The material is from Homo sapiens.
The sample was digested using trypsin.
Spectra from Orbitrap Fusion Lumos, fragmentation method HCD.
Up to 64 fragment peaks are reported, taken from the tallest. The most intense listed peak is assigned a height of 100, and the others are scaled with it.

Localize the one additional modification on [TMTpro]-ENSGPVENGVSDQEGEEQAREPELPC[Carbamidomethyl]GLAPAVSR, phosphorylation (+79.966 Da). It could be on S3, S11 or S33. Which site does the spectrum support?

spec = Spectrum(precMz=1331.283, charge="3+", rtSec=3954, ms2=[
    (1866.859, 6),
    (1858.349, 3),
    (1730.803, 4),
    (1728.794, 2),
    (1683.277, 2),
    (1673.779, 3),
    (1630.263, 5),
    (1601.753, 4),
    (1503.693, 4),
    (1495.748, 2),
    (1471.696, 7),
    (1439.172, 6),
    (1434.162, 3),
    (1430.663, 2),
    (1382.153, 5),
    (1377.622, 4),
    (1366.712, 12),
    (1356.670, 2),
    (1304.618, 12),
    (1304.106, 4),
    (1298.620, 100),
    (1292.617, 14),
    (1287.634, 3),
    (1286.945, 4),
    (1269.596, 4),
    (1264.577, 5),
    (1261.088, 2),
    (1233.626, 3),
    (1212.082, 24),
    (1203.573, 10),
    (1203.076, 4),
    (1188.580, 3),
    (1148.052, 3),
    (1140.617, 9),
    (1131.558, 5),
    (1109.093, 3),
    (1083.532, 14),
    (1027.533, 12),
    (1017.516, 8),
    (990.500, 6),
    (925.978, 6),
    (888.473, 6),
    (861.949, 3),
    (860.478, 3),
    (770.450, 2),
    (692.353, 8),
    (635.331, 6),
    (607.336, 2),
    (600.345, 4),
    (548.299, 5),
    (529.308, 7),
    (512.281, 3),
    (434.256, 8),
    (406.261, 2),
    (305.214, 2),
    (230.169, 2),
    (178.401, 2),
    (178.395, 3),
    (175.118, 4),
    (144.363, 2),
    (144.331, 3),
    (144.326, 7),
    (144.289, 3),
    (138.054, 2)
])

Localized to S11: [TMTpro]-ENSGPVENGVS[Phospho]DQEGEEQAREPELPC[Carbamidomethyl]GLAPAVSR. b4 at 692.353, b6 at 888.473 and b7 at 1017.516 can be matched with the modification on S11, but not with it on S3. The observation of y10 at 1027.533, y20²⁺ at 1083.532 and y22²⁺ at 1212.082 is consistent with S11 and inconsistent with S33.

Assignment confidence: 0.99
Assigned peaks: 1298.620 (p-H3PO4³⁺), 1212.082 (y22²⁺), 1083.532 (y20²⁺), 1027.533 (y10), 1366.712 (y13), 1304.618 (y24-H3PO4²⁺ 13C), 1203.573 (y22-NH3²⁺), 1140.617 (y11), 434.256 (b1), 692.353 (b4), 1017.516 (b7), 1471.696 (b12-H3PO4), 529.308 (y5), 990.500 (y18²⁺), 888.473 (b6), 635.331 (b3), 1439.172 (y27-H3PO4²⁺), 925.978 (y17²⁺), 1131.558 (b8), 1382.153 (y26-H3PO4²⁺), 548.299 (b2), 1630.263 (y31-H3PO4²⁺), 1264.577 (b21-H3PO4²⁺), 1730.803 (y33-H3PO4²⁺), 1304.106 (y24-H3PO4²⁺), 1503.693 (y28-H3PO4²⁺), 1269.596 (y23²⁺), 175.118 (y1), 1601.753 (y30-H3PO4²⁺), 1203.076 (y22-H2O²⁺), 1377.622 (b23-H3PO4²⁺), 600.345 (y6), 1673.779 (y32-H3PO4²⁺), 860.478 (a6), 1434.162 (b24-H3PO4²⁺), 1188.580 (b9), 1148.052 (y21²⁺), 861.949 (y16²⁺), 512.281 (y5-NH3), 1683.277 (b29-H3PO4²⁺), 1356.670 (b11-H3PO4), 770.450 (y8), 1261.088 (y23-NH3²⁺), 1495.748 (y14), 607.336 (a3), 305.214 (whole tag), 406.261 (a1), 1728.794 (b14-H3PO4)